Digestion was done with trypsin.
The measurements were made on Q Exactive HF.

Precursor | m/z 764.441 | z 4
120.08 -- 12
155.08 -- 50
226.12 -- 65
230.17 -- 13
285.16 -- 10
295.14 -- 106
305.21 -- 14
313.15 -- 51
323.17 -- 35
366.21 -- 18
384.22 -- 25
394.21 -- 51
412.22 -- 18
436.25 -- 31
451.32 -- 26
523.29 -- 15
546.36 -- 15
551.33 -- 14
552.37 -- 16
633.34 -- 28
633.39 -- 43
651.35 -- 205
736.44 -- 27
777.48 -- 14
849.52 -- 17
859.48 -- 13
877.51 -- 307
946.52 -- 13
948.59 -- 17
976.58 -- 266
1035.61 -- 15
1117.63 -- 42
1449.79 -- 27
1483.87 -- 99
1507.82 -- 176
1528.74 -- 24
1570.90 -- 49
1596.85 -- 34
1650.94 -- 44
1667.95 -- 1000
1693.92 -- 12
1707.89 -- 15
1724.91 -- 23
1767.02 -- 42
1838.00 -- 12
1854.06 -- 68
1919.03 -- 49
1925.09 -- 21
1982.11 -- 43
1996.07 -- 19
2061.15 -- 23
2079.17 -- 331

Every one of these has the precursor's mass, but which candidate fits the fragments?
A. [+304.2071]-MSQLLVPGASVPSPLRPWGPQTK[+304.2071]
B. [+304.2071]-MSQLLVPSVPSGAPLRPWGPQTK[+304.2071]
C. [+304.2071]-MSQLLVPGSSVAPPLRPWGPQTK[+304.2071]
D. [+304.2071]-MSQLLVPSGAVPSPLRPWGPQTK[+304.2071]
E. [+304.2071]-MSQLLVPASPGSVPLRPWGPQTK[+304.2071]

The answer is [+304.2071]-MSQLLVPGASVPSPLRPWGPQTK[+304.2071], option A. Ion matches (b and y): 17 for A, 12 for B, 14 for C, 15 for D and 12 for E.

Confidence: 0.99
Ions assigned:
| m/z | ion |
|---|---|
| 451.32 | y1+ |
| 552.37 | y2+ |
| 777.48 | y4+ |
| 1117.63 | y7+ |
| 1483.87 | y10+ |
| 1570.90 | y11+ |
| 1667.95 | y12+ |
| 1767.02 | y13+ |
| 1854.06 | y14+ |
| 1925.09 | y15+ |
| 1982.11 | y16+ |
| 2079.17 | y17+ |
| 436.25 | b1+ |
| 523.29 | b2+ |
| 651.35 | b3+ |
| 877.51 | b5+ |
| 976.58 | b6+ |
| 2061.15 | y17-H2O+ |
| 633.34 | b3-H2O+ |
| 849.52 | a5+ |
| 948.59 | a6+ |
| 155.08 | int PG |
| 226.12 | int PQ |
| 313.15 | int PGAS |
| 412.22 | int PGASV |
| 551.33 | int PSPLR |
| 305.21 | intact tag |